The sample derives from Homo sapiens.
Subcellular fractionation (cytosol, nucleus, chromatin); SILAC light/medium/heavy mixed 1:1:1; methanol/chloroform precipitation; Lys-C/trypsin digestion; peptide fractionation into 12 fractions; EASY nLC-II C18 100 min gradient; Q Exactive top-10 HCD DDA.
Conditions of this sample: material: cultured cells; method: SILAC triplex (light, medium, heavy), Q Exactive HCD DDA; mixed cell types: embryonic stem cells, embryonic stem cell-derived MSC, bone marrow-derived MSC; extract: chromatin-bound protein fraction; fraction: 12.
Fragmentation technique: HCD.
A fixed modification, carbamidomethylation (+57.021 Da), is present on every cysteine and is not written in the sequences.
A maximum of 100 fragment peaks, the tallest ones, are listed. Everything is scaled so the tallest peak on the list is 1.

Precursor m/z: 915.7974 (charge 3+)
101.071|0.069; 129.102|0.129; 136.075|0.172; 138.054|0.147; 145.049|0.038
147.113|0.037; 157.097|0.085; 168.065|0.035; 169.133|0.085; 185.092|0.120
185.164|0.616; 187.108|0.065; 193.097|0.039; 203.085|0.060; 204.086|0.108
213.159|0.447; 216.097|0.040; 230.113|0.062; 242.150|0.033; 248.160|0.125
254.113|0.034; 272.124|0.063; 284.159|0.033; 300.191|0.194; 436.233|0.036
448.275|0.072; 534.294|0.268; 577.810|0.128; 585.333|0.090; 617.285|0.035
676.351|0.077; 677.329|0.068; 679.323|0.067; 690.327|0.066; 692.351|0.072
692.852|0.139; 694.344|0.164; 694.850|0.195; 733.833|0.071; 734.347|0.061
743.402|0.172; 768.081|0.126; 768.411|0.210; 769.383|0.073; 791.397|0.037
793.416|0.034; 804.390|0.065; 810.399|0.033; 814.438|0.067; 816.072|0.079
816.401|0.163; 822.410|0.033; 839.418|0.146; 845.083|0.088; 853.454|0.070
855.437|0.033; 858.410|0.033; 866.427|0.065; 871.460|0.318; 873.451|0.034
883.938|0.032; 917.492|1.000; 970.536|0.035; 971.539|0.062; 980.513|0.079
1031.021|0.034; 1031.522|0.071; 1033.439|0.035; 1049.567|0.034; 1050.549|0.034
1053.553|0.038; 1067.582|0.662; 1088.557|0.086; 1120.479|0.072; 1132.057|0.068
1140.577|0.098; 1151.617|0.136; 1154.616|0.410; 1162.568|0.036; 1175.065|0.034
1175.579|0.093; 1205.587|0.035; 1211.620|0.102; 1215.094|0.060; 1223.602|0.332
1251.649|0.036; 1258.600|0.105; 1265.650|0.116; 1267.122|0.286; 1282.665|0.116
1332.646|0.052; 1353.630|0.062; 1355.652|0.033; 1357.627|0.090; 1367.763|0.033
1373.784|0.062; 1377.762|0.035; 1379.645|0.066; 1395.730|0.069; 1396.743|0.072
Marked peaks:
- 147.113: y1 +K
- 248.160: y2 +T
- 448.275: y4 +TV
- 585.333: y5 +H
- 743.402: y7 +GT
- 814.438: y8 +A
- 871.460: y9 +G
- 436.233: y9^2+
- 970.536: y10 +V
- 1067.582: y11 +P
- 534.294: y11^2+
- 1154.616: y12 +S
- 577.810: y12^2+
- 1282.665: y13 +Q
- 1031.021: y21^2+
- 1175.065: y24^2+ +SSN
- 1223.602: y25^2+ +P
- 816.072: y25^3+
- 1267.122: y26^2+ +S
- 845.083: y26^3+
- 213.159: b2 +IV
- 300.191: b3 +S
- 129.102: y1-H2O
- 853.454: y9-H2O
- 1049.567: y11-H2O
- 1050.549: y11-NH3
- 1265.650: y13-NH3
- 1215.094: y25-NH3^2+
- 1258.600: y26-NH3^2+
- 185.164: a2
- 157.097: int VG
- 185.092: int SP
- 187.108: int VS
- 216.097: int NT
- 230.113: int AGT
- 242.150: int LQ
- 254.113: int SPS-H2O
- 272.124: int SPS
- 284.159: int VSP
- 101.071: immonium Q
- 816.401: y25^3+ isotope
- 1031.522: y21^2+ isotope
Candidate sequences:
- IVSPSSNTSTSTSTLQSPVGAGTHTVTK (99%)
Modifications: none
Monoisotopic mass: 2744.3828 Da
Error: -4.5 ppm
Matched intensity: 54%
Protein match: Zinc finger protein 532 (ZNF532, Q9HCE3)
Location: 691-718
Species: Homo sapiens
Neutral mass: 2744.370 Da
Order not shown by the fragments: I1-V2, S5-N7, T8-L15, G22-T23, T25-V26